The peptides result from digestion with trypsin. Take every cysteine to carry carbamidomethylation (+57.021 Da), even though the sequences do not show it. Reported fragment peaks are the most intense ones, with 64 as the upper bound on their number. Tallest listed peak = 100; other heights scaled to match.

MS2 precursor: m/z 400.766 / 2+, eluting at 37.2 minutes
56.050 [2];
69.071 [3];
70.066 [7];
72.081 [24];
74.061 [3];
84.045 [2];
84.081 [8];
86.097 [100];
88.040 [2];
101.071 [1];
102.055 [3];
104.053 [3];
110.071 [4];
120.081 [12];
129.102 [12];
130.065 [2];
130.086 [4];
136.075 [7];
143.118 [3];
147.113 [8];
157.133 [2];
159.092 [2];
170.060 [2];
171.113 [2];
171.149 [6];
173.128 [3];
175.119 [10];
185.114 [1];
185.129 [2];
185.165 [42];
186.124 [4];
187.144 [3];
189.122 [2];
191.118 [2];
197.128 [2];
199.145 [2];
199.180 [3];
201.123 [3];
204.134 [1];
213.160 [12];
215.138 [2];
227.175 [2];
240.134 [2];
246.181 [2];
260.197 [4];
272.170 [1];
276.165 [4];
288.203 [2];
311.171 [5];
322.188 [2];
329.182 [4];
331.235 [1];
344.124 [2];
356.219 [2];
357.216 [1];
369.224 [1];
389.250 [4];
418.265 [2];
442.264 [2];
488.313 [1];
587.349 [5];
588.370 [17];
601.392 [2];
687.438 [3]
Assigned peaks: 147.113: y1 +K, 260.197: y2 +I, 331.235: y3 +A, 418.265: y4 +S, 588.370: y6 +GL, 687.438: y7 +V, 213.160: b2 +IV, 129.102: y1-H2O, 130.086: y1-NH3, 201.123: y4-NH3++, 185.165: a2, 143.118: internal GL-CO, 157.133: internal AI-CO, 171.113: internal GL, 185.129: internal AI, 329.182: internal GLSA, 72.081: immonium V, 84.081: immonium K-NH3, 86.097: immonium L/I
Possible peptides: {"IVGLSAIK": 0.98}
Modified residues: none
Calculated mass: 799.5167 Da
Matched intensity: 65%
Bonds covered: 6 of 7
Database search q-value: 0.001
Neutral mass: 799.517 Da